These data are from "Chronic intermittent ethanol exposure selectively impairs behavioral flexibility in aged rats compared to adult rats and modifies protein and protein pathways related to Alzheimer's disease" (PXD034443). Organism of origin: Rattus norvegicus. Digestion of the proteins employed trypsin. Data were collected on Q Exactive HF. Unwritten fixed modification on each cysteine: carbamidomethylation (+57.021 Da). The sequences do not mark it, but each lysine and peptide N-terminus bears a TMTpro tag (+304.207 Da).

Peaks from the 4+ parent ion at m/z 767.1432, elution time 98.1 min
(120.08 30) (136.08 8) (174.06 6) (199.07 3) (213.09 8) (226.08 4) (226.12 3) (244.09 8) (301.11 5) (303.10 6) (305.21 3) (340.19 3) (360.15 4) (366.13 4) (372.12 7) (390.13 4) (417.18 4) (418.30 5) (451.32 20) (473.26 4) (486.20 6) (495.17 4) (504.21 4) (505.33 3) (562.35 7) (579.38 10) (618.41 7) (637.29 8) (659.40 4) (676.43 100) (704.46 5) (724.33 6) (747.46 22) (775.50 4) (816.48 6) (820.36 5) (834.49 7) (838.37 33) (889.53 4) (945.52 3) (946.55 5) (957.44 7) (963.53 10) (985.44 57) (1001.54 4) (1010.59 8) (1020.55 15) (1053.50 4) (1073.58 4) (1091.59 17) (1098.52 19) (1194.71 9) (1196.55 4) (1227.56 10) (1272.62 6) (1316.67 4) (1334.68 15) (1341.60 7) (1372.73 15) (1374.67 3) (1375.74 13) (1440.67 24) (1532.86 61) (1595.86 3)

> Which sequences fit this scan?
- GCDSNFIENVLGYPDFGSIPQK [99%]

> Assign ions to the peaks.
676.43 y(3)
985.44 b(6)
838.37 b(5)
120.08 imm. F
1440.67 b(10)
451.32 y(1)
1098.52 b(7)
1227.56 b(8)
579.38 y(2)
213.09 internal PD
244.09 internal EN
637.29 b(3)
136.08 imm. Y
1341.60 b(9)
562.35 y(2)-NH3
957.44 a(6)
724.33 b(4)
820.36 b(5)-H2O
417.18 internal PDFG
659.40 y(3)-NH3
360.15 internal PDF
504.21 internal PDFGS
226.08 internal EN-H2O
226.12 internal PQ
305.21 whole tag

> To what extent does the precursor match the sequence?
The error is -0.8 ppm, given a calculated m/z of 767.1438.

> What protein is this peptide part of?
SEC24 homolog B, COPII coat complex component (Sec24b, A0ABK0LR69), residues 1190 to 1211.

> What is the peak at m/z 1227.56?
What appears at m/z 1227.56 is b(8), namely the first 8 residues (GCDSNFIE), charge 1+.

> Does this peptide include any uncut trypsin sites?
None.